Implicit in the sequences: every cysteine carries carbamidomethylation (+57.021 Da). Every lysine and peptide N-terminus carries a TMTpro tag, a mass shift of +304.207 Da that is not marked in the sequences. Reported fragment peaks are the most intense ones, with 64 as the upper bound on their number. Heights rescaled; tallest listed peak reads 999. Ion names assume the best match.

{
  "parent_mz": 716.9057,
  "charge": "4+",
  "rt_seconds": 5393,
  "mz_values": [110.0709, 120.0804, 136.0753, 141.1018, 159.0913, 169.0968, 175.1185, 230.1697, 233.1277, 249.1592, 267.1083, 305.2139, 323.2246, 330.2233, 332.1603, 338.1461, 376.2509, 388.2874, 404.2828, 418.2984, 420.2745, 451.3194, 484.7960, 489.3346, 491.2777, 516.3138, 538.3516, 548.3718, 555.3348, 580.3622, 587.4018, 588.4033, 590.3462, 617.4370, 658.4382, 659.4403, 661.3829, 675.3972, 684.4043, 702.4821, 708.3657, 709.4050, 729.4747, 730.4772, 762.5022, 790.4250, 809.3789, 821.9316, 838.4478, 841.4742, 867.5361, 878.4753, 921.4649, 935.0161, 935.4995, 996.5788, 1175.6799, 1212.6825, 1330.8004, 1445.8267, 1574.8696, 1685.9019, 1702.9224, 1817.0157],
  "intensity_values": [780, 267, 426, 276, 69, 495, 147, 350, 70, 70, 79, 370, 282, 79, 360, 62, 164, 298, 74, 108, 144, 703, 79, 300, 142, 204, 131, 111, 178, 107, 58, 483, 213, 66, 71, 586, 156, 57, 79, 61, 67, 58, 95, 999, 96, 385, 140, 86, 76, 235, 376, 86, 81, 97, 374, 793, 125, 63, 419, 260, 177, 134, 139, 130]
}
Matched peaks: 110.0709 is imm(H), 267.1083 is internal HE, 305.2139 is tag ion, 338.1461 is internal AHE, 376.2509 is b1+, 451.3194 is y1+, 489.3346 is b2+, 555.3348 is b8++, 580.3622 is y2+, 588.4033 is b3+, 659.4403 is b4+, 675.3972 is y6-H2O++, 684.4043 is y6++, 702.4821 is a5+, 708.3657 is internal CDK, 709.4050 is y3+, 730.4772 is b5+, 821.9316 is y8++, 838.4478 is y4+, 867.5361 is b6+, 878.4753 is y9++, 935.0161 is y10++, 935.4995 is y5+, 996.5788 is b7+
First choice: ALVAAHELLCDKPEEEK - 99%
Mods: only the fixed ones
Mass error: +0.1 ppm
Share of listed intensity explained: 49%
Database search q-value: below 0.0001
Protein: CCAAT/enhancer-binding protein zeta (Cebpz, P53569)
Precursor neutral mass: 2863.594 Da

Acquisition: In terms of species, the sample is from Mus musculus. Cleaved with trypsin. Which instrument? Orbitrap Fusion Lumos.